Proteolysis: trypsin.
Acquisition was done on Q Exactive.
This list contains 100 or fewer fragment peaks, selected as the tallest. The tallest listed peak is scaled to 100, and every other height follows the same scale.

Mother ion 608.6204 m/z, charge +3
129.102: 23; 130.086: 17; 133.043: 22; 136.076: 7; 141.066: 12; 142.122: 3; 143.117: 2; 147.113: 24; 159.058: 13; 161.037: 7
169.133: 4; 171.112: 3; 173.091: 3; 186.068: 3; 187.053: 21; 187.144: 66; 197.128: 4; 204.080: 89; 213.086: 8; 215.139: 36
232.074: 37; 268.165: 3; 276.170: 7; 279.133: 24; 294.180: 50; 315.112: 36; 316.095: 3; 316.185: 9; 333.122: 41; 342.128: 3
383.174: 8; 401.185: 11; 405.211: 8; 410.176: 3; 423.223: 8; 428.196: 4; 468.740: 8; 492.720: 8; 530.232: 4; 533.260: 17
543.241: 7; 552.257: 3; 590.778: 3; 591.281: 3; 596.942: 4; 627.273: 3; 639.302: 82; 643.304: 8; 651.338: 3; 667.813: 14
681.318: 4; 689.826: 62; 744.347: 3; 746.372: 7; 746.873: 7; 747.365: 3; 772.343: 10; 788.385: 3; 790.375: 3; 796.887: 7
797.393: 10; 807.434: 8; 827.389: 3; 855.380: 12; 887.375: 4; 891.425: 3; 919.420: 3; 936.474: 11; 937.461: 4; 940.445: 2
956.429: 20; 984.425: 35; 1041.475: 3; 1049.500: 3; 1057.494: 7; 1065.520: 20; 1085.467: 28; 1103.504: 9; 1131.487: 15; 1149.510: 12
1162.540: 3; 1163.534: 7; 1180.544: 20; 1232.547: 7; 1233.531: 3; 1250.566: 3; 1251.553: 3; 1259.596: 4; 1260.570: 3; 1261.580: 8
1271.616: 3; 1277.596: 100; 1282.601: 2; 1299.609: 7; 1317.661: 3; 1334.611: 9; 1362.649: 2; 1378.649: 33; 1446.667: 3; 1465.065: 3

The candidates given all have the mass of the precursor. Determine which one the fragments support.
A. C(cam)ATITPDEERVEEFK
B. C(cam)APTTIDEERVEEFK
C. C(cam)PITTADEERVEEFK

(A)
How many b and y ions match? 19 for A, 14 for B and 12 for C.

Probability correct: 99%
Peak identities: 129.102 [y1-H2O+]; 130.086 [y1-NH3+]; 133.043 [a1+]; 147.113 [y1+]; 173.091 [internal AT]; 187.144 [internal TI-CO]; 197.128 [internal TI-H2O]; 204.080 [a2+]; 213.086 [internal PD]; 215.139 [internal TI]; 232.074 [b2+]; 276.170 [y2-H2O+]; 294.180 [y2+]; 315.112 [b3-H2O+]; 316.185 [internal TIT]; 333.122 [b3+]; 342.128 [internal PDE]; 405.211 [y3-H2O+]; 423.223 [y3+]; 428.196 [b4-H2O+]; 468.740 [y7++]; 533.260 [y8++]; 590.778 [y9++]; 591.281 [y9++ 13C]; 627.273 [internal PDEER]; 639.302 [y10++]; 651.338 [y5+]; 681.318 [y11-NH3++]; 689.826 [y11++]; 746.372 [y12++]; 746.873 [y12++ 13C]; 788.385 [y13-NH3++]; 796.887 [y13++]; 797.393 [y13++ 13C]; 807.434 [y6+]; 936.474 [y7+]; 1065.520 [y8+]; 1162.540 [y9-H2O+]; 1180.544 [y9+]; 1259.596 [y10-H2O+]; 1260.570 [y10-NH3+]; 1277.596 [y10+]; 1378.649 [y11+]